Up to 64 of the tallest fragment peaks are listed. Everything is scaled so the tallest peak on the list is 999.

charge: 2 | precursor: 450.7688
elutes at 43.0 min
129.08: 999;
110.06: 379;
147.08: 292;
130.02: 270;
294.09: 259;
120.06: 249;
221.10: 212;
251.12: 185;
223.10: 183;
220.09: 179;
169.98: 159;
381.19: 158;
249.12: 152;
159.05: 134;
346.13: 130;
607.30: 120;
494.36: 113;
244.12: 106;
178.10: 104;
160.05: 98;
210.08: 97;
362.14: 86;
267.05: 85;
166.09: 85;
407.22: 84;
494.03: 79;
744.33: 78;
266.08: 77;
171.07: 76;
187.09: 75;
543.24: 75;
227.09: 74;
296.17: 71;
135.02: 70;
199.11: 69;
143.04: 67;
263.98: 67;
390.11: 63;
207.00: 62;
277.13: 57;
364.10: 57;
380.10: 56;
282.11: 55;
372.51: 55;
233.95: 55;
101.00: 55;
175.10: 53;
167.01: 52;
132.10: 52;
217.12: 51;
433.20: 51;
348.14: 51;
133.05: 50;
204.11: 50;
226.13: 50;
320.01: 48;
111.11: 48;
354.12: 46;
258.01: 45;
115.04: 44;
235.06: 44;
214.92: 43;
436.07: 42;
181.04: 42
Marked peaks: 147.08 y1 +K, 381.19 y3 +SF, 494.36 y4 +I, 744.33 y6 +HI, 407.22 b3 +(+57.02)-VHI, 364.10 y3-NH3, 129.08 a1, 266.08 a2, 294.09 b2 or y2, 607.30 y5 or b5, 110.06 immonium H, 120.06 immonium F
Possible peptides:
  (+57.02)-VHIISFK 85%
Modified residues: carbamidomethylation on the N-terminus; Precursor mass error: +0.2 ppm; Matched intensity: 40%; Backbone bonds with an ion: 4 of 6; Order not fixed by the main ion series: H2-I3, S5-F6

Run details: Protease for the digest: trypsin. Dissociation method: HCD. Fragment tolerance: 0.5 m/z.